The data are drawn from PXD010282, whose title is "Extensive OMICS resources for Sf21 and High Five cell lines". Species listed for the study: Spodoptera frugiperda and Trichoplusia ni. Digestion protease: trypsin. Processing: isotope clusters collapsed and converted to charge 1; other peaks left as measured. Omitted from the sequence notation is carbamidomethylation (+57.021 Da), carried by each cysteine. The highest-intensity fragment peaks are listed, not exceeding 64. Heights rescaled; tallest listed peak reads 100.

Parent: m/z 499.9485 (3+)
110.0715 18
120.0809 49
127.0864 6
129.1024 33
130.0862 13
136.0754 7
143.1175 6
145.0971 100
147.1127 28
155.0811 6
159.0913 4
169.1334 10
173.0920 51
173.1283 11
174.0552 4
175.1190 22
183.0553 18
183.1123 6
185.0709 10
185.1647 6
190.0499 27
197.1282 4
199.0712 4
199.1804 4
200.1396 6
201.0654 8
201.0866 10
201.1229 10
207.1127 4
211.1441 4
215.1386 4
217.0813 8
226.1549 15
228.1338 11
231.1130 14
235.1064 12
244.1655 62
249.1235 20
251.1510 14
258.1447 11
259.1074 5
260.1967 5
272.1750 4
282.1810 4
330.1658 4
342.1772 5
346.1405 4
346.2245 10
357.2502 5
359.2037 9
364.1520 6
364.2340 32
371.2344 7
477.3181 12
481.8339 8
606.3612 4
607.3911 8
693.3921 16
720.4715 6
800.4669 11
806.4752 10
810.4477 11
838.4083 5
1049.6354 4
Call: TAEFSELIHLIPK
Estimated confidence: 99%
Modifications: none | Formula: C70H112N16O20 | Calculated monoisotopic mass: 1496.8239 Da | Error: -0.1 ppm | Backbone bonds with an ion: 7 of 12 | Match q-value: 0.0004 | Neutral mass: 1496.824 Da
Peak annotations:
y1 +K	147.1127
y2 +P	244.1655
y3 +I	357.2502
y5 +HL	607.3911
y6 +I	720.4715
y9 +SEL	1049.6354
b2 +TA	173.0920
y1-H2O	129.1024
y1-NH3	130.0862
y2-H2O	226.1549
b2-H2O	155.0811
a2	145.0971
internal-SE-H2O	199.0712
internal-AE	201.0866
internal-FS-CO	207.1127
internal-IP	211.1441
internal-SE	217.0813
internal-FS	235.1064
internal-IH	251.1510
internal-SEL	330.1658
internal-EFS-H2O	346.1405
internal-EFS	364.1520
internal-LIH	364.2340
internal-LIHL	477.3181
imm H	110.0715
imm F	120.0809